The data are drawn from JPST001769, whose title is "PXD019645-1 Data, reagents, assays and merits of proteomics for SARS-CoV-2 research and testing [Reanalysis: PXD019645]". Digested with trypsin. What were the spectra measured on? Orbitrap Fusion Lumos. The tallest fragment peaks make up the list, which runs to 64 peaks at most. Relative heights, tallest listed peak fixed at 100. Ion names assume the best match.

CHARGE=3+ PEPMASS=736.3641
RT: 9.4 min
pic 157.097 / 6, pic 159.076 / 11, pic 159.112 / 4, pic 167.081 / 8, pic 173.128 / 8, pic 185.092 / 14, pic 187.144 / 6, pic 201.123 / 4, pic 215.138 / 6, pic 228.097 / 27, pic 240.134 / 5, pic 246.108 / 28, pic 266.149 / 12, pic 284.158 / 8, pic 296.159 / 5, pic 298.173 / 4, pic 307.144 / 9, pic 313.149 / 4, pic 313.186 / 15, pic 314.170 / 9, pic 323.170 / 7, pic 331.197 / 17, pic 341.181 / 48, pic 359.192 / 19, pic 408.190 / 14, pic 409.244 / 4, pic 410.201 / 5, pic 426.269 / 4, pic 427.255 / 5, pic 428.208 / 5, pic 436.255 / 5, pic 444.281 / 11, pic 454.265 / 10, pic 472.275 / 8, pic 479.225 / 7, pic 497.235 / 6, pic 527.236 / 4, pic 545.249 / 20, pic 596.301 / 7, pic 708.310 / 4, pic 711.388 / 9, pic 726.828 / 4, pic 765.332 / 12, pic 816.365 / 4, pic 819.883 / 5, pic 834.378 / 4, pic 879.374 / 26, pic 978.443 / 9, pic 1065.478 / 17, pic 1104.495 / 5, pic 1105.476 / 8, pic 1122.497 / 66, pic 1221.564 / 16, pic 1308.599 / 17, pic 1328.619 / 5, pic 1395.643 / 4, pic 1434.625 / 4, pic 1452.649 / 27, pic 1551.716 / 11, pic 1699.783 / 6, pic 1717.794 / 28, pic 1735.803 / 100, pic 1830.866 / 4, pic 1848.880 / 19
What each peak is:
* 307.144 = y2
* 408.190 = y3
* 545.249 = y4
* 708.310 = y5
* 765.332 = y6
* 879.374 = y7
* 978.443 = y8
* 1065.478 = y9
* 1122.497 = y10
* 1221.564 = y11
* 1308.599 = y12
* 1452.649 = y14
* 726.828 = y14 2+
* 1551.716 = y15
* 819.883 = y16 2+
* 1735.803 = y17
* 1848.880 = y18
* 159.076 = b2
* 246.108 = b3
* 359.192 = b4
* 472.275 = b5
* 527.236 = y4-H2O
* 1104.495 = y10-H2O
* 1105.476 = y10-NH3
* 1717.794 = y17-H2O
* 1830.866 = y18-H2O
* 228.097 = b3-H2O
* 341.181 = b4-H2O
* 454.265 = b5-H2O
* 331.197 = a4
* 444.281 = a5
* 157.097 = internal VG
* 167.081 = internal PS-H2O
* 173.128 = internal SI-CO
* 185.092 = internal PS
* 201.123 = internal SI
* 266.149 = internal PSV-H2O
* 284.158 = internal PSV
* 298.173 = internal LPS
Peptide call: TGSILPSVGSSVGSVNGYHTC[Carbamidomethyl]K, probability 99%
Modified residues: carbamidomethylation on C21; Elemental formula: C93H151N27O33S; Theoretical neutral mass: 2206.0688 Da; Intensity explained: 82%; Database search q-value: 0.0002; Observed mass: 2206.070 Da